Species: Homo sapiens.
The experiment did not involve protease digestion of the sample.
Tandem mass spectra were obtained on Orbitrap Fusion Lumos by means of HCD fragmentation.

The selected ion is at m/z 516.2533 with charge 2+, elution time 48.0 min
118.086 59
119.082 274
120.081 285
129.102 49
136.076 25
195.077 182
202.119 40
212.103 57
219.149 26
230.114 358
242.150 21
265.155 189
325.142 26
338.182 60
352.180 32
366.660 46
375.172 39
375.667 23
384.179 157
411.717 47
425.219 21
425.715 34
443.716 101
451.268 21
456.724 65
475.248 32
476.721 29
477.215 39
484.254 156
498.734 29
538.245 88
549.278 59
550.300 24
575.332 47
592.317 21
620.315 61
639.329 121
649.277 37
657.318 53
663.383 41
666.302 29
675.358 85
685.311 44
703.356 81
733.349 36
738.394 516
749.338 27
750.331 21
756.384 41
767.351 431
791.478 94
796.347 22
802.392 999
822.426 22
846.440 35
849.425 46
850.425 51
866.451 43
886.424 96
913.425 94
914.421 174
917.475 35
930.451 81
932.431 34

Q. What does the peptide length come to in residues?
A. It contains 8 residues.

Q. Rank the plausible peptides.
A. TQYRAM(+15.99)FV [99%]

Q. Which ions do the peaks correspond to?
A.
118.086 y1
120.081 imm F
136.076 imm Y
202.119 a2
212.103 b2-H2O
230.114 b2
265.155 y2
375.667 b6-NH3^2
384.179 b6^2
484.254 parent-CH4SO^2
538.245 int. YRAM(+15.99)
549.278 b4
575.332 y5-CH4SO
592.317 a5
620.315 b5
639.329 y5
703.356 b6-CH4SO
738.394 y6-CH4SO
749.338 b6-H2O
750.331 b6-NH3
767.351 b6
802.392 y6
850.425 b7-CH4SO
866.451 y7-CH4SO
886.424 a7
913.425 y7-NH3
914.421 b7
930.451 y7